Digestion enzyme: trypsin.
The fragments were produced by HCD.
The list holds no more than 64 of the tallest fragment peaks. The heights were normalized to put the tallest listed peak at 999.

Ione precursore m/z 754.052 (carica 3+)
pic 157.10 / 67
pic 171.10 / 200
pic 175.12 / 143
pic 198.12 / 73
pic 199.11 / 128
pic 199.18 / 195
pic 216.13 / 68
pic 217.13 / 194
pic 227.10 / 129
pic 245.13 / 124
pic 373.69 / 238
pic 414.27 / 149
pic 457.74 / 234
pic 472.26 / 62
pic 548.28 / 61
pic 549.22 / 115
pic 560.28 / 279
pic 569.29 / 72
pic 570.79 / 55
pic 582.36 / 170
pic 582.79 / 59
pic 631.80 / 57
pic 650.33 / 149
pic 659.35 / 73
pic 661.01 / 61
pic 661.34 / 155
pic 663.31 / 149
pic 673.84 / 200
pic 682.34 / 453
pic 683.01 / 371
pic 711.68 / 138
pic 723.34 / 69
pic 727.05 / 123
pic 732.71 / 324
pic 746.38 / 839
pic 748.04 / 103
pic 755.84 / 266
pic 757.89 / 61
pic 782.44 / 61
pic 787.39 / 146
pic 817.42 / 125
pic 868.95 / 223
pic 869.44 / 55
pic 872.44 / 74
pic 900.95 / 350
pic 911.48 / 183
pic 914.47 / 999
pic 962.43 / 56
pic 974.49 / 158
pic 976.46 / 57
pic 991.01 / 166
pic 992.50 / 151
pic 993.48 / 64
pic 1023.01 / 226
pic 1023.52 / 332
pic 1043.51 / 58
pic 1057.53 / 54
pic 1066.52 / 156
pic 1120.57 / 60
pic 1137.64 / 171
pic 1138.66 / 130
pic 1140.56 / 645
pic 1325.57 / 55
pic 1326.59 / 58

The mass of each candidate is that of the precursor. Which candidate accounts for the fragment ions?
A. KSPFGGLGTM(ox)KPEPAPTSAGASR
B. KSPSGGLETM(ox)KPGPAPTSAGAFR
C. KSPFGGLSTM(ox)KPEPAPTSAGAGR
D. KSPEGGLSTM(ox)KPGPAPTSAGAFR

(A)
Matched b and y ions per candidate: 22 for A, 8 for B, 10 for C and 7 for D.

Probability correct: 99%
Fragment annotation: y1 at 175.12, y6 at 548.28, y8 at 746.38, y8++ at 373.69, y9 at 817.42, y10 at 914.47, y10++ at 457.74, y11 at 1043.51, y12 at 1140.56, y12++ at 570.79, y16++ at 787.39, y18++ at 872.44, y19++ at 900.95, y20++ at 974.49, y21++ at 1023.01, y21+++ at 682.34, y22++ at 1066.52, b2 at 216.13, b3++ at 157.10, b10 at 992.50, b11 at 1120.57, b13++ at 673.84, b15++ at 757.89, y2-NH3 at 245.13, y19-CH4SO++ at 868.95, y22-H2O++ at 1057.53, b2-H2O at 198.12, b2-NH3 at 199.11, b21-H2O++ at 991.01, prec-CH4SO+++ at 732.71, prec-H2O+++ at 748.04, int. PE at 227.10, int. PFGGL at 472.26, y21++ isotope at 1023.52